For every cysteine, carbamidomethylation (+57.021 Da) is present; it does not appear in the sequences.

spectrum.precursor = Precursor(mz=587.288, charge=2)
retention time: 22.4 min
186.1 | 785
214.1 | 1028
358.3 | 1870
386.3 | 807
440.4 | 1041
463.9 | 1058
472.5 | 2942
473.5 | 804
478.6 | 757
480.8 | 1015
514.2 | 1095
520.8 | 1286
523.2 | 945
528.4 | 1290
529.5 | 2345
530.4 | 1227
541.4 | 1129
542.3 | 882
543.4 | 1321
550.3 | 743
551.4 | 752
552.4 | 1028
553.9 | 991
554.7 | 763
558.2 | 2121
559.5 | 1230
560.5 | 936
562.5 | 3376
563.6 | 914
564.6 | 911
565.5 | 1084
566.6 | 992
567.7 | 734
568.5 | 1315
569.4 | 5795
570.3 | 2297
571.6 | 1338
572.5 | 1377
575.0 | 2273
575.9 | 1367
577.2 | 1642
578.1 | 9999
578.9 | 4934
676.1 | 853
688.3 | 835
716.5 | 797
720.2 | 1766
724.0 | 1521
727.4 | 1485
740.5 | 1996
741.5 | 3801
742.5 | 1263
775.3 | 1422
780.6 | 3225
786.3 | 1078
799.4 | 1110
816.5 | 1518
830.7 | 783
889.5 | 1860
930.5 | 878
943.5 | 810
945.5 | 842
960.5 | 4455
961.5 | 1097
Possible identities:
1. NVANSCGINPK - 0.99
Chemical formula: C47H80N16O17S; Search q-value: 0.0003; Neutral mass: 1172.561 Da; Residues the ladder does not order: N1-V2, G7-I8, P10-K11
Peak assignments: 186.1 -> a(2) | 214.1 -> b(2) | 358.3 -> y(3) | 480.8 -> y(9)++ | 528.4 -> y(5) | 578.1 -> precursor-H2O++ | 688.3 -> y(6) | 775.3 -> y(7) | 799.4 -> b(8)-NH3 | 816.5 -> b(8) | 889.5 -> y(8) | 930.5 -> b(9) | 943.5 -> y(9)-NH3 | 960.5 -> y(9) | 961.5 -> y(9) M+1

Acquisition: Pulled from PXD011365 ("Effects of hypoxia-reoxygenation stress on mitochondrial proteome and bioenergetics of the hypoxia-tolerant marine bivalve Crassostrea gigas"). This sample is of Magallana gigas origin. The sample: material: gill mitochondria; extract: phosphoprotein-enriched mitochondrial proteins. The protein sample was treated with trypsin for digestion. Fragmented using CID. Fragment tolerance: 0.5 m/z.